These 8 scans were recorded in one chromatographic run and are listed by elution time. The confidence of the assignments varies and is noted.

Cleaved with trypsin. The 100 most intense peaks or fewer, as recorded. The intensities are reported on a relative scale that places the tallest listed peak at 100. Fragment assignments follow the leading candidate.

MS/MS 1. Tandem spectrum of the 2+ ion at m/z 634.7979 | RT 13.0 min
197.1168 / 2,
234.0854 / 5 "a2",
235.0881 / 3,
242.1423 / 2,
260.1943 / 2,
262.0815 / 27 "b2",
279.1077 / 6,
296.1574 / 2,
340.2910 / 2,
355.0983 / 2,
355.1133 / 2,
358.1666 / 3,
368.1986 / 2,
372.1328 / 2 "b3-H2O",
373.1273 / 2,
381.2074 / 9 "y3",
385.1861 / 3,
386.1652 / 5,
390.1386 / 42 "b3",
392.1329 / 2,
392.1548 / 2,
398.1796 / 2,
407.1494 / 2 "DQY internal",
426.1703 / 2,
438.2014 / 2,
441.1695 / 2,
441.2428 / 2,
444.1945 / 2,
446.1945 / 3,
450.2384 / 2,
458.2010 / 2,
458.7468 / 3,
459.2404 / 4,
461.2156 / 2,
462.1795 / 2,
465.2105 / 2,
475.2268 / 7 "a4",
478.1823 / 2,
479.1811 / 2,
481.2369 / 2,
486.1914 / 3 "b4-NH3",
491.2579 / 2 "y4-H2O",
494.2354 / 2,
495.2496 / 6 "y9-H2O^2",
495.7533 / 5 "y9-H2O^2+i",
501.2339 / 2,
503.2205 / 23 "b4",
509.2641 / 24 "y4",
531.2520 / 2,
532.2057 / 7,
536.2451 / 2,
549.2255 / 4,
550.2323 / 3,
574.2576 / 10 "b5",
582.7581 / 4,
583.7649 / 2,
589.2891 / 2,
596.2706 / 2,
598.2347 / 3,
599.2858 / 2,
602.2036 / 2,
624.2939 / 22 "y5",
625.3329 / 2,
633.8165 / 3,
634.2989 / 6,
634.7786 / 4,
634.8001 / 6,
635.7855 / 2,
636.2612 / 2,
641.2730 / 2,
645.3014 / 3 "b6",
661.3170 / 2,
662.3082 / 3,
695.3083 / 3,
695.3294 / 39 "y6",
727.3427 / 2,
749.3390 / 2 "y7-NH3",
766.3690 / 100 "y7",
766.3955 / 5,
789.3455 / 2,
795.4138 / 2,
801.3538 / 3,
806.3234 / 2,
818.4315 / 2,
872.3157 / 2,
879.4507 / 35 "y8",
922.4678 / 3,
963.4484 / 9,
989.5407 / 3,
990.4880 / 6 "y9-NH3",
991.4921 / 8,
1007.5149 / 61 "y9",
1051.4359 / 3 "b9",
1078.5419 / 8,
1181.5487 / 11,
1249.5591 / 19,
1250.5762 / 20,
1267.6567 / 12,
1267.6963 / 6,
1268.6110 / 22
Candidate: (+43.01)-SMQIAADQYAK
Certainty: 65%

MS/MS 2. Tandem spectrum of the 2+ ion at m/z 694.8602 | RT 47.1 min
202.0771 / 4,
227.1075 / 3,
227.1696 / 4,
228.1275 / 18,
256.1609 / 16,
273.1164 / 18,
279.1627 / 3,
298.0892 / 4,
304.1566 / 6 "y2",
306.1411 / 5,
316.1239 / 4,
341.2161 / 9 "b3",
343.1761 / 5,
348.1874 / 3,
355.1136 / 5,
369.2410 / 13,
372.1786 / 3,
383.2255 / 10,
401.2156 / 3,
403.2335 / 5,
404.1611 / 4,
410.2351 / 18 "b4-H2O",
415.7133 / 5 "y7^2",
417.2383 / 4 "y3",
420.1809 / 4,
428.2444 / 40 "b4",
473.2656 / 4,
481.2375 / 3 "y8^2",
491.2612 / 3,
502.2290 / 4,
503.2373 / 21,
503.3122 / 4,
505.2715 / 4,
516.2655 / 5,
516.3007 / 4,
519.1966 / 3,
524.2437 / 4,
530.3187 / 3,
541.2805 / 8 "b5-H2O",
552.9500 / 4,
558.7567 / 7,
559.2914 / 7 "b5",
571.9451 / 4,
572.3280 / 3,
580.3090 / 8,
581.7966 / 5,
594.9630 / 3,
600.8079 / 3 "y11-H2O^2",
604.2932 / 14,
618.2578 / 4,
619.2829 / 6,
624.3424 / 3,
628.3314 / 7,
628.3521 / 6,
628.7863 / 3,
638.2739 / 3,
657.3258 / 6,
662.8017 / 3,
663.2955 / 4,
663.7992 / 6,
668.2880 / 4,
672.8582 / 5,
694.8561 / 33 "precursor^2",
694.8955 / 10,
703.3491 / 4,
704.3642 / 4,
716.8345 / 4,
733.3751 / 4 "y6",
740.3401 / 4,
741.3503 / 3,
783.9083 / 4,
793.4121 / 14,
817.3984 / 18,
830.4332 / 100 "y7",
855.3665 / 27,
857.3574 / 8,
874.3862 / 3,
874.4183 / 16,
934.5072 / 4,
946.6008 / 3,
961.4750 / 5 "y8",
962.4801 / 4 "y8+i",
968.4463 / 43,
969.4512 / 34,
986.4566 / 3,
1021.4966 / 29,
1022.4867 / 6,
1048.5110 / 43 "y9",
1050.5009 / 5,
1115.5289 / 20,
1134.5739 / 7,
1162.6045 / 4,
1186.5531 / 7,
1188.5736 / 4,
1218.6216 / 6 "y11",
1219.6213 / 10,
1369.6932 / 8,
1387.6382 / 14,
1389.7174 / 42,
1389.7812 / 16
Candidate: (+57.02)-IGISMPTQSLER
Certainty: 70%

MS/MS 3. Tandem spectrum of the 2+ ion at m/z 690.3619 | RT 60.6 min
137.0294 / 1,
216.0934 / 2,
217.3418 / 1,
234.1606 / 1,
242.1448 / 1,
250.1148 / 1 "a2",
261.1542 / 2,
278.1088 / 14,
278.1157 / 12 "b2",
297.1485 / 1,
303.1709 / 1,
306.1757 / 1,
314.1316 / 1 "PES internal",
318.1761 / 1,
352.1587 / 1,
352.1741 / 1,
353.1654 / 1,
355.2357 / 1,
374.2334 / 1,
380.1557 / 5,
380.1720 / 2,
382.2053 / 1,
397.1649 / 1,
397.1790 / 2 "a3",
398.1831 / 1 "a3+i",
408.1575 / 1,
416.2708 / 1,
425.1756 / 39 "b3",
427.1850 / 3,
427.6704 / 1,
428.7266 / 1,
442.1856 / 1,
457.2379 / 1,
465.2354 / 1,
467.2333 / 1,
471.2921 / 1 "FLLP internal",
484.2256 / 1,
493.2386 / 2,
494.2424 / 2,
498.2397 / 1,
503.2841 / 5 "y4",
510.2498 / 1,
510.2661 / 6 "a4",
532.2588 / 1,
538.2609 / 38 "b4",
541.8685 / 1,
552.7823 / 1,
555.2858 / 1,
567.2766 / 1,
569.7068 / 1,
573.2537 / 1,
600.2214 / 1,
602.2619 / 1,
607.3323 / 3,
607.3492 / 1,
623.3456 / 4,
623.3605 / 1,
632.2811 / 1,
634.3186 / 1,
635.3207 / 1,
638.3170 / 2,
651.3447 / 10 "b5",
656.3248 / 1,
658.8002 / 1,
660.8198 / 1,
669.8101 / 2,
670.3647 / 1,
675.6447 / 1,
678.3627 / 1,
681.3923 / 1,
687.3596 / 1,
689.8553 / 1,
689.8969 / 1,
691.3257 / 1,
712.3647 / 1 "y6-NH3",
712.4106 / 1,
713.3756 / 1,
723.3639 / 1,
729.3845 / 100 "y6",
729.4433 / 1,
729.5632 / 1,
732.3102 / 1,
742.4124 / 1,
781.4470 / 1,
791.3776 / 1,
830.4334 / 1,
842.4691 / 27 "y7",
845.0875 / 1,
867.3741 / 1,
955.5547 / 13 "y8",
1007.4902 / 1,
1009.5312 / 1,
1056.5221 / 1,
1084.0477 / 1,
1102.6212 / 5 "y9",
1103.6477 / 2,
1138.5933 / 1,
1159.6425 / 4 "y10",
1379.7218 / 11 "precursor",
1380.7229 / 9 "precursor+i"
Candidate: (+57.02)-YGFLLPESQIR
Certainty: 90%
Error: -11.0 ppm
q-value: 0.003

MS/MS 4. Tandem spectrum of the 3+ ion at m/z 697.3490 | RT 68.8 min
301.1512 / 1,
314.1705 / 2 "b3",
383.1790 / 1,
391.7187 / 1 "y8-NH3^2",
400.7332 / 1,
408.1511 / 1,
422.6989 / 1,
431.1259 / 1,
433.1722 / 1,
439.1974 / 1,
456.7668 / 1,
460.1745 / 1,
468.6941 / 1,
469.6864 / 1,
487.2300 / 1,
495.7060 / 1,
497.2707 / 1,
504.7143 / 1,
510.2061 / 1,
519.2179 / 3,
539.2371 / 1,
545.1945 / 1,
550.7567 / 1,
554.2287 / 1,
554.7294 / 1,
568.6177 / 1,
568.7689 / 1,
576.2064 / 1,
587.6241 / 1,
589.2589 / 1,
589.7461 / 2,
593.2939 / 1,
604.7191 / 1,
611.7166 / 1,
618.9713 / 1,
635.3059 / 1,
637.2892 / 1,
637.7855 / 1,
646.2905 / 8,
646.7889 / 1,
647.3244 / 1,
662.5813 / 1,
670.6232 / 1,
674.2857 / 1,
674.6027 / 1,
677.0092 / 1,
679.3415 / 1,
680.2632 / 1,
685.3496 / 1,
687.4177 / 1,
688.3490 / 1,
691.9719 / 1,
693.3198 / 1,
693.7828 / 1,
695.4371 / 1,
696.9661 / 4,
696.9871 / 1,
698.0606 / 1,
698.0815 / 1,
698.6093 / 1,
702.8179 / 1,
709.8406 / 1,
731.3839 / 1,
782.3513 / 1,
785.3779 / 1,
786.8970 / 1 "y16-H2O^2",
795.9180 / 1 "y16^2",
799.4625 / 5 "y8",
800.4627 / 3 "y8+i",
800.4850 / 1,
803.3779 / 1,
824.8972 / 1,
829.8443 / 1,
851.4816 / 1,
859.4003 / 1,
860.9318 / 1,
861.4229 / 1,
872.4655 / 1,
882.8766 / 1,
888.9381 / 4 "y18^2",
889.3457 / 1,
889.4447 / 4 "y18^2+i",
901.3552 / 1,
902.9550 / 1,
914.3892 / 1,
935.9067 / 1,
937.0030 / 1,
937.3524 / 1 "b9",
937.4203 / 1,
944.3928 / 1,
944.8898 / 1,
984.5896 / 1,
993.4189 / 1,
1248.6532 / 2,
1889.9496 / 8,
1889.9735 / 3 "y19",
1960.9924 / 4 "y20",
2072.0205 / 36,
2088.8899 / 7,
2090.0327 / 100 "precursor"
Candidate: EALGEENVGVAALPTINIGGK with a calcium ion in place of two protons (+37.947 Da) (unlocalised)
Certainty: 40%

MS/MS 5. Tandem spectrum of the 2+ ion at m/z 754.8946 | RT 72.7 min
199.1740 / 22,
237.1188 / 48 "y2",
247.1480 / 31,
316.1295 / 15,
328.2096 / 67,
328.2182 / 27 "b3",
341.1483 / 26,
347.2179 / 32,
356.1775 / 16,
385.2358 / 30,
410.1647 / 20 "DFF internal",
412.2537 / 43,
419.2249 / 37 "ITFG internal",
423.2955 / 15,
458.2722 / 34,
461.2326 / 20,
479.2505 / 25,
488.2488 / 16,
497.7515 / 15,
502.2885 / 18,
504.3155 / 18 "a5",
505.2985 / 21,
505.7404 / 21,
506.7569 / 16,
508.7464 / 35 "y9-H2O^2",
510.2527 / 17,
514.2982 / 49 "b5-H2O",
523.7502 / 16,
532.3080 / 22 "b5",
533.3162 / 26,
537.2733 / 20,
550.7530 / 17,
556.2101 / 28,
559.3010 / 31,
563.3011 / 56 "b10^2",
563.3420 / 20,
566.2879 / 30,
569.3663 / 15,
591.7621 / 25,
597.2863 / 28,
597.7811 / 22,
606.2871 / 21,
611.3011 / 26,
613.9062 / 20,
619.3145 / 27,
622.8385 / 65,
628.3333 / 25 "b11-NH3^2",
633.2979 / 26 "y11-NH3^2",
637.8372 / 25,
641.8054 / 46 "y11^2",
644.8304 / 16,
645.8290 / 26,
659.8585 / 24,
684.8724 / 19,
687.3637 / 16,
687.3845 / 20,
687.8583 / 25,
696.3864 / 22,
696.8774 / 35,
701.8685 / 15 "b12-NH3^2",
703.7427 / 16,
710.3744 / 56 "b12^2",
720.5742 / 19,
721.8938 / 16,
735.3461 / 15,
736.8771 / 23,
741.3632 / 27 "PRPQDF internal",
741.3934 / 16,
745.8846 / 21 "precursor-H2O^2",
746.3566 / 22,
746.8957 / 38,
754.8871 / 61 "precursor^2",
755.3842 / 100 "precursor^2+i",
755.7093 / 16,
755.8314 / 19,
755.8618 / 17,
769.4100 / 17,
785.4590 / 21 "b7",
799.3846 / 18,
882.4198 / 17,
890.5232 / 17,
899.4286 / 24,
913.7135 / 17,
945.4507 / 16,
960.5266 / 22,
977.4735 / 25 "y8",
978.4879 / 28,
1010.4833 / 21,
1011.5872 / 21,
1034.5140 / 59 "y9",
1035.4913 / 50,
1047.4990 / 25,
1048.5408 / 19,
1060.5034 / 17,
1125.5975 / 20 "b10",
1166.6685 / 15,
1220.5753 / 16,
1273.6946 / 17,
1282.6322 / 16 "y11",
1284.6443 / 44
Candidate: IITFGPRPQDFFA
Certainty: 99%
Error: -5.1 ppm
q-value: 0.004

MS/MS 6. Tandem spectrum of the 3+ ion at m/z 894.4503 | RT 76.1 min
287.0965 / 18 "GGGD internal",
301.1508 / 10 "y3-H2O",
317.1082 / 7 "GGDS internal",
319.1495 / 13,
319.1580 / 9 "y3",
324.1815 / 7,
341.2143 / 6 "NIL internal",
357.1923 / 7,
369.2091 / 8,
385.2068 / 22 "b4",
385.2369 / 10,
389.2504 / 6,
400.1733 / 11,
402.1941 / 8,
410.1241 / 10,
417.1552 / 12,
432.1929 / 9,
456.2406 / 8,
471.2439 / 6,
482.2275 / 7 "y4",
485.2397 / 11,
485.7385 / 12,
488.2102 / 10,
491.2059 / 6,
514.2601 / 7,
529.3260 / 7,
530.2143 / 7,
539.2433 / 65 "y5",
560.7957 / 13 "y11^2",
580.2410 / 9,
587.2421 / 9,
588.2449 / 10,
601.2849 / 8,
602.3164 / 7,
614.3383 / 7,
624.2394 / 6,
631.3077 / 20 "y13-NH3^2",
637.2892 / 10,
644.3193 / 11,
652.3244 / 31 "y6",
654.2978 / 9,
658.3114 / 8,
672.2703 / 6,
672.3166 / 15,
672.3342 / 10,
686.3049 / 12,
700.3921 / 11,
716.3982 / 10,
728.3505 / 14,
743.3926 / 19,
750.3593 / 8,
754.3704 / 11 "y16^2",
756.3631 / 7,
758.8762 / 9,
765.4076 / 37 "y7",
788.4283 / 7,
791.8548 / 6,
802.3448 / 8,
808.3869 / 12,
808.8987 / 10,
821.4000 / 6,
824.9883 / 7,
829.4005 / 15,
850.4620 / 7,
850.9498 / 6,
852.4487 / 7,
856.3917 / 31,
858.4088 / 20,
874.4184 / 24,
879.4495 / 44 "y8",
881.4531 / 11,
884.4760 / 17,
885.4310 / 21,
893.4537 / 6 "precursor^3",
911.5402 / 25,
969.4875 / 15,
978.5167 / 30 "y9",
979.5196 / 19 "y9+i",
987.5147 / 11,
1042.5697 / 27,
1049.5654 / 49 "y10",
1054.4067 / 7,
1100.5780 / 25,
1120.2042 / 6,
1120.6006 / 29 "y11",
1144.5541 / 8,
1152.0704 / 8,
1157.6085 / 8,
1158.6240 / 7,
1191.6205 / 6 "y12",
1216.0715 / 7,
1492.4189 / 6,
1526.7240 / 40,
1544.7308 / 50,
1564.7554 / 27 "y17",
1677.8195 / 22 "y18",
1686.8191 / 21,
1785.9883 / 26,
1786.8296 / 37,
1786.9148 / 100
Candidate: ALAETEATTIIGGGDSAAAVNILGYGDK isolated at M+3
Certainty: 99%
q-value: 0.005

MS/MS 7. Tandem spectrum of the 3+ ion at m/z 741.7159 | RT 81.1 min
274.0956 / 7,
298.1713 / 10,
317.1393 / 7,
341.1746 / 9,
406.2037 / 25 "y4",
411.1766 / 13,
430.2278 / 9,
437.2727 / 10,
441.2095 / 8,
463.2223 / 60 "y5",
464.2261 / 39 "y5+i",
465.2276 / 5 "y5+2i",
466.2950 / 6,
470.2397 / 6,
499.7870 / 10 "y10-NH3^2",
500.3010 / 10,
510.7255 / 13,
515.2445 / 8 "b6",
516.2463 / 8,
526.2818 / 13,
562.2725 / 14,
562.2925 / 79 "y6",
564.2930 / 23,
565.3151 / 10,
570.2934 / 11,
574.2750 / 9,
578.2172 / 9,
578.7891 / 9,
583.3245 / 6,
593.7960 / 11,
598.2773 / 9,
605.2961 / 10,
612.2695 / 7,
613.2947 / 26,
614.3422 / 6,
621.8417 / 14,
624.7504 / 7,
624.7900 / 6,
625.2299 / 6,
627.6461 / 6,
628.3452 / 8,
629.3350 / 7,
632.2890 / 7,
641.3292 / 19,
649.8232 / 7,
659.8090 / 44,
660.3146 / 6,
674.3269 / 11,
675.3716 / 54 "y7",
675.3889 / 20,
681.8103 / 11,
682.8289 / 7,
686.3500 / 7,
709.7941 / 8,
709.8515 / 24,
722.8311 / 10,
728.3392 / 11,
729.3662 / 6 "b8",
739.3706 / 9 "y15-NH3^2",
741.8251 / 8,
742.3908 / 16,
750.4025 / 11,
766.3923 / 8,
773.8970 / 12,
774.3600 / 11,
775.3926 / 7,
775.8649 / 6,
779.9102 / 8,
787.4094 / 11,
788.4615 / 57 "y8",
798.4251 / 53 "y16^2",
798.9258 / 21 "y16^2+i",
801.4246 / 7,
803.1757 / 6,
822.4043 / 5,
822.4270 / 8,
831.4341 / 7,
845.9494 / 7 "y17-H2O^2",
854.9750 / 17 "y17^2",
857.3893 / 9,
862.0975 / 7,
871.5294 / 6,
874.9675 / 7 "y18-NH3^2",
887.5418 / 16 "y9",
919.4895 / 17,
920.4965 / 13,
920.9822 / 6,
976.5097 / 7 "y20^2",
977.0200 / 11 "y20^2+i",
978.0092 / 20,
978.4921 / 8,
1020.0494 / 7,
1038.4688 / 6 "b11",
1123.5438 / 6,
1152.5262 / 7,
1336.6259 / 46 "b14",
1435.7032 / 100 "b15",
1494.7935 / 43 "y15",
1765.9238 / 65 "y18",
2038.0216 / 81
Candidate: ALSDAGITASELGQVLLVGGSSR + a sodium ion in place of a proton (+21.982 Da) (site open)
Certainty: 90%

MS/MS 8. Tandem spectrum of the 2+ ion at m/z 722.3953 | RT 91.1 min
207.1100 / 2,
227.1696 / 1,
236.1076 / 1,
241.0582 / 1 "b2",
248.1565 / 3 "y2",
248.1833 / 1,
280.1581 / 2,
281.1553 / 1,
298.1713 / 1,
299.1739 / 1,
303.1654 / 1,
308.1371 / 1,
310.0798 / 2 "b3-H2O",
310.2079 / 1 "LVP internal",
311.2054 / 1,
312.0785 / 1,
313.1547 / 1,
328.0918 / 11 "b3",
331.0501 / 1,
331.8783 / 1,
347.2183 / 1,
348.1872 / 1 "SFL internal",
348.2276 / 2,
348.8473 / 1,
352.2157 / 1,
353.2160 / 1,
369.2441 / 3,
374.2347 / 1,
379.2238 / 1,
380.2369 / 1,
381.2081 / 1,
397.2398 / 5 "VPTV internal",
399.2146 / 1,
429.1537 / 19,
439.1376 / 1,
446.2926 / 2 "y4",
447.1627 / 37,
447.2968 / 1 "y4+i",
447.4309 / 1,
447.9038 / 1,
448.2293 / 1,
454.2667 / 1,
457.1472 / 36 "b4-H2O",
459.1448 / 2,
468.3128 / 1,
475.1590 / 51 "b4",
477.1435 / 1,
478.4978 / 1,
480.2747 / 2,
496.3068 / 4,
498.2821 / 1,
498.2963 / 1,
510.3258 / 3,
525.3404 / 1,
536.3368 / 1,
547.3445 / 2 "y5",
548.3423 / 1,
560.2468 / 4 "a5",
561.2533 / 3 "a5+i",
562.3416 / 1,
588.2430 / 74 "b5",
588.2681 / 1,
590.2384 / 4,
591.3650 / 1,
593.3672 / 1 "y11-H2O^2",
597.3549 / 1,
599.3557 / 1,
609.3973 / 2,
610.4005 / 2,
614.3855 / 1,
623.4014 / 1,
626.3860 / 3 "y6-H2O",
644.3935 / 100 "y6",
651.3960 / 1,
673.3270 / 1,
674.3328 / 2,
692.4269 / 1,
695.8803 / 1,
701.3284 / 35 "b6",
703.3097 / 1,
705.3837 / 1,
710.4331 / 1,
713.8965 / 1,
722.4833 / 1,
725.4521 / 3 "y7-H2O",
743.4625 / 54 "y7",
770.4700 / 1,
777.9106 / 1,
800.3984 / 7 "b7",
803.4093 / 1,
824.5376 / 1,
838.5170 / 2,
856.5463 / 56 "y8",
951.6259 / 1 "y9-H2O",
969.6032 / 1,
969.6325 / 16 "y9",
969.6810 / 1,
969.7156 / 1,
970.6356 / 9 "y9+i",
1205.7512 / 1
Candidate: C(+39.99)PSFLLVPTVVTK
Certainty: 70%